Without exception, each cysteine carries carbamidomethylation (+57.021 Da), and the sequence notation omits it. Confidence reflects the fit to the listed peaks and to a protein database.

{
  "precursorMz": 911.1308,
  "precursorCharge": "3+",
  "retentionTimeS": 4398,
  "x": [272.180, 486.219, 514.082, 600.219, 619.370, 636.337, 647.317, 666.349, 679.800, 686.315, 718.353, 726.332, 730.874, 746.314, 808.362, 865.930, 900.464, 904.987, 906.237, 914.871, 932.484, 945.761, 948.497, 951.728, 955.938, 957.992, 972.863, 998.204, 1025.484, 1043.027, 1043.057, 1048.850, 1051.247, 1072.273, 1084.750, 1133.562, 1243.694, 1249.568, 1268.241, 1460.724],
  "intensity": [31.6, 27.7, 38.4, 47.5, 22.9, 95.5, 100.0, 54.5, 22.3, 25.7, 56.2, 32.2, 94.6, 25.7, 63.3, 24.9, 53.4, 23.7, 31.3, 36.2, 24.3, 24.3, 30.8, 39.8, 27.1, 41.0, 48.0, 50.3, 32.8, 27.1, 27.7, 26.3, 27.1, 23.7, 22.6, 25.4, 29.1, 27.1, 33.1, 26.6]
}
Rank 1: IAGEDGTKLADFLEPELITAPYDPR [high]
Mods: none | Theoretical neutral mass: 2730.3752 Da | Mass error: -1.7 ppm | Share of listed intensity explained: 39% | Bonds covered: 6 of 24 | Protein's organism: Chlamydomonas reinhardtii | Observed mass: 2730.371 Da | Order not shown by the fragments: I1-D5, G6-L13, P15-L17, I18-T19, P21-R25
Peaks accounted for: 647.317 -> y5, 718.353 -> y6, 932.484 -> y8, 636.337 -> y11^2, 486.219 -> b5, 666.349 -> b13^2, 1460.724 -> b14, 730.874 -> b14^2, 900.464 -> b17^2, 1043.027 -> b20^2, 948.497 -> b18-NH3^2

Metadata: Proteolysis: trypsin. The experiment used Q Exactive as its mass spectrometer.